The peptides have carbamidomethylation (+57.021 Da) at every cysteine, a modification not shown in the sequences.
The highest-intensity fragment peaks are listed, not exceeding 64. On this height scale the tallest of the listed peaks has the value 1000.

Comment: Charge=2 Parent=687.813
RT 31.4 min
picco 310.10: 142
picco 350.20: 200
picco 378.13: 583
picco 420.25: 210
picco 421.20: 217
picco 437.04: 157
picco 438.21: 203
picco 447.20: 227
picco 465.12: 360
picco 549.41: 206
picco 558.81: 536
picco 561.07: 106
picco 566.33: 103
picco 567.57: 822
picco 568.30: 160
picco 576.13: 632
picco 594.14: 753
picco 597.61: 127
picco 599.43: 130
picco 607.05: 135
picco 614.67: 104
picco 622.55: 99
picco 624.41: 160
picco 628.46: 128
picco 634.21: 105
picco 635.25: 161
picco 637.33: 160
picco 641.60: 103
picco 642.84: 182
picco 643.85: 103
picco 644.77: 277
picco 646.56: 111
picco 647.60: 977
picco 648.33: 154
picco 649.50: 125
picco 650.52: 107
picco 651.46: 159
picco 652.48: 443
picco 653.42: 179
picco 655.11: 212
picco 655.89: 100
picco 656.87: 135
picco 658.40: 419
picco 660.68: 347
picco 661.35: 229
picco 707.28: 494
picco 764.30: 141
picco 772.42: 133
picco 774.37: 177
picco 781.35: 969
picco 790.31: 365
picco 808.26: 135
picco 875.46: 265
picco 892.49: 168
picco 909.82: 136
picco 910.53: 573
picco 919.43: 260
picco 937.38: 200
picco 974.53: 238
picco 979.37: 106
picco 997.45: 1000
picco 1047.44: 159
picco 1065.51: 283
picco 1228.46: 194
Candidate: (-17.03)-QEHSELTEQYK
Confidence: very high
Other candidates: none in contention
Chemical formula: C59H87N15O23
Share of listed intensity explained: 42%
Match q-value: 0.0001
Fragment annotation:
y2 310.10
a3 350.20
b3 378.13
y3-H2O 420.25
y3-NH3 421.20
y3 438.21
b4 465.12
b5 594.14
b6 707.28
y6 781.35
b7-H2O 790.31
b7 808.26
y7 910.53
b8-H2O 919.43
b8 937.38
y8 997.45
b9-H2O 1047.44
b9 1065.51
b10 1228.46

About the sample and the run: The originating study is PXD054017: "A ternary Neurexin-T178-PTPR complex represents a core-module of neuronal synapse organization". Species listed for the study: Mus musculus and Rattus norvegicus. The sample: material: brain membrane fraction; genotype: NRX3 knockout; treatment: affinity purification with anti-NRX3; method: Orbitrap Elite, CID top10. enzyme=trypsin. Acquired with CID fragmentation. MS2 resolution: low (0.5 m/z tolerance).